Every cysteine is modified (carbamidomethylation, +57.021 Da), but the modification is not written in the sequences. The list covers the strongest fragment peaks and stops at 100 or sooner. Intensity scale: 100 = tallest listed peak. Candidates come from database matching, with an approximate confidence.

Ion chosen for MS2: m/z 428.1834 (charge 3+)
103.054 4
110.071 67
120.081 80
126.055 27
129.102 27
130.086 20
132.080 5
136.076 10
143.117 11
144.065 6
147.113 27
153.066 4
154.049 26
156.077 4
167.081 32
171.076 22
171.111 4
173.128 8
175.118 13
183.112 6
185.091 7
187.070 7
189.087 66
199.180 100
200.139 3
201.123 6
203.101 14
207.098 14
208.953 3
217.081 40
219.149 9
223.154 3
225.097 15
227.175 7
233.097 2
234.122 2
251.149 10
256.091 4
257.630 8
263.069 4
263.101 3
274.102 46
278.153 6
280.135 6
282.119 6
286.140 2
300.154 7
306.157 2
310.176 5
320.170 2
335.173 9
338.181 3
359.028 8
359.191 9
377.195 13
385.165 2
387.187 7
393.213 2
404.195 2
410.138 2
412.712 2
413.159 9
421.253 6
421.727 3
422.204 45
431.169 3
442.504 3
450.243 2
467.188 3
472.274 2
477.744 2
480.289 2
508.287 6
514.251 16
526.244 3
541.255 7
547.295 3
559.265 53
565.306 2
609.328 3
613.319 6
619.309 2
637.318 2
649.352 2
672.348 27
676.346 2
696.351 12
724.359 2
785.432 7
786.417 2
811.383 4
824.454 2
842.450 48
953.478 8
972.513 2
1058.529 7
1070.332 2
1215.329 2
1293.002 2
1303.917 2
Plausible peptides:
#1 EMFDM[Oxidation]VHAMR | 0.80
#2 EM[Oxidation]FDMVHAMR | 0.10
Localization is not certain.
Assignments for the first candidate:
175.118: y1 +R
306.157: y2 +M
377.195: y3 +A
514.251: y4 +H
257.630: y4++
613.319: y5 +V
385.165: y9+++
811.383: y7-CH4SO
233.097: a2
110.071: Imm-H
120.081: Imm-F
Looks chimeric with: LISEGLIHSGMK (3+), giving y1 147.113, b2 227.175, y2 278.153, y3 335.173, y4 422.204, y5 559.265, y6 672.348, y7 785.432, y8 842.450, y10 1058.529

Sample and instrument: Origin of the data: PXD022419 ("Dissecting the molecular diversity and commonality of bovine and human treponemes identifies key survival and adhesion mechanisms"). Sample details: material: cell pellet. Protease: trypsin. Recorded on Q Exactive.